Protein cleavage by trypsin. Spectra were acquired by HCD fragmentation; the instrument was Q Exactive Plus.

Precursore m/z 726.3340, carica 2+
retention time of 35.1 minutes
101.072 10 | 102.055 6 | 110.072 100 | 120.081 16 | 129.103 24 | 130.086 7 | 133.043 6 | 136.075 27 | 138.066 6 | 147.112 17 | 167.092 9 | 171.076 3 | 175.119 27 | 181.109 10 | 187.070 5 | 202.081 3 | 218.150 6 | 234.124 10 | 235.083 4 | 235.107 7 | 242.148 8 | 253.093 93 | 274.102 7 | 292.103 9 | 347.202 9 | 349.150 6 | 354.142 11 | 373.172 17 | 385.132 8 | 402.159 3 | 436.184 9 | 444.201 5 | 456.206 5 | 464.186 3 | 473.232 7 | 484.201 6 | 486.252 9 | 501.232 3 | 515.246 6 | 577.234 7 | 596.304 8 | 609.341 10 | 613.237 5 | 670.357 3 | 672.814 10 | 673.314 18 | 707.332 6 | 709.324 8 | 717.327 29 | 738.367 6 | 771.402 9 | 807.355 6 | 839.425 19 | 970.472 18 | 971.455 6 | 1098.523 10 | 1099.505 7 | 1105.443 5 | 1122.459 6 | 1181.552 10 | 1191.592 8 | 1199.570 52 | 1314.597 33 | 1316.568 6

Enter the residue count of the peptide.
12 residues.

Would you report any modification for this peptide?
Negative.

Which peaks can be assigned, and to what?
y(1) at 175.119, y(3) at 347.202, y(5) at 609.341, y(6) at 738.367, y(7) at 839.425, y(8) at 970.472, y(9) at 1098.523, y(10) at 1199.570, y(11) at 1314.597, b(2) at 253.093, b(3) at 354.142, b(5) at 613.237, b(9) at 1105.443, y(10)-H2O at 1181.552, b(2)-H2O at 235.083, b(4)-H2O at 464.186, precursor-H2O++ at 717.327, Q immonium at 101.072, E immonium at 102.055, H immonium at 110.072, Y immonium at 136.075

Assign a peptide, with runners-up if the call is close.
1) HDTQMTEYVATR [99%]

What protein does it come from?
Mitogen-activated protein kinase (GL50803_0017563, E2RTU0, Giardia intestinalis), residues 186 to 197.